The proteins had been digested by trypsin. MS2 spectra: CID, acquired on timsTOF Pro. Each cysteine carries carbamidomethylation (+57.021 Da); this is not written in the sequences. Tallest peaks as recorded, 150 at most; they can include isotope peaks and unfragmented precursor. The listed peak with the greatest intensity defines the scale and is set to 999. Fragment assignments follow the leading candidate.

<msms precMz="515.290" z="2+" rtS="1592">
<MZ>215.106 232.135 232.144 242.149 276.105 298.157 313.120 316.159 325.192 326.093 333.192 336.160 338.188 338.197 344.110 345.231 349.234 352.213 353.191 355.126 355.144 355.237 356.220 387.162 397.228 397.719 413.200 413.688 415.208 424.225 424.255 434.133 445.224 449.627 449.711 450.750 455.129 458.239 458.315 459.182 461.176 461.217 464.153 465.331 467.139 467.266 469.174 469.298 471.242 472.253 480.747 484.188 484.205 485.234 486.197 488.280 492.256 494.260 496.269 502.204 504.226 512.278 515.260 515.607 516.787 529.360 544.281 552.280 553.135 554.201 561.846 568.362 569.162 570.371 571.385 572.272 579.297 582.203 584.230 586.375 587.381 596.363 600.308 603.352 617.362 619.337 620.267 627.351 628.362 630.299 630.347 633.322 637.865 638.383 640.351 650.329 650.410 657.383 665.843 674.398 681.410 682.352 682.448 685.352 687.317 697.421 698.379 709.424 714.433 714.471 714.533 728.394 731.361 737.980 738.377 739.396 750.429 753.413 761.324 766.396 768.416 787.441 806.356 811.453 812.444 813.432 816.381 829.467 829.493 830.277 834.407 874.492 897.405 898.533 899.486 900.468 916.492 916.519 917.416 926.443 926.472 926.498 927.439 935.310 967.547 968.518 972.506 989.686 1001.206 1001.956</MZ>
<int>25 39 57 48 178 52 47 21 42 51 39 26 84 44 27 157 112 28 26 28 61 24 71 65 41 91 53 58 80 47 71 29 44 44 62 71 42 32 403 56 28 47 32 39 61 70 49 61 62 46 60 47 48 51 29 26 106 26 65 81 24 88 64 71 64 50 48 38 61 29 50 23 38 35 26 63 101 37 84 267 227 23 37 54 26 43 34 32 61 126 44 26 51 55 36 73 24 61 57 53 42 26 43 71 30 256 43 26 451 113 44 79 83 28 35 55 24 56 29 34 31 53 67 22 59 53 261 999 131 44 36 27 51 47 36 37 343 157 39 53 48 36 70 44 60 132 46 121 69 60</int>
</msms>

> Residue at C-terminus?
Arginine, written R.

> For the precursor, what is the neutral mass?
Result 1028.565 Da; calc: (m/z − 1.00728) × 2.

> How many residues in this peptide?
Number of residues: 9.

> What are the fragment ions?
y2 at 232.144 | b3 at 316.159 | y3 at 345.231 | int(QIL) at 355.237 | y4 at 458.315 | a5 at 544.281 | b5 at 572.272 | y5 at 586.375 | b6 at 685.352 | y6-NH3 at 697.421 | y6 at 714.433 | y7-H2O at 811.453 | y7-NH3 at 812.444 | y7 at 829.467 | y8-NH3 at 899.486 | y8 at 916.492

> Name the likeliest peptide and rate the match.
#1 LSDQQILGR	99%

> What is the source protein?
Replication factor C subunit 2 (RFC2, Q9CAM7), residues 172 to 180.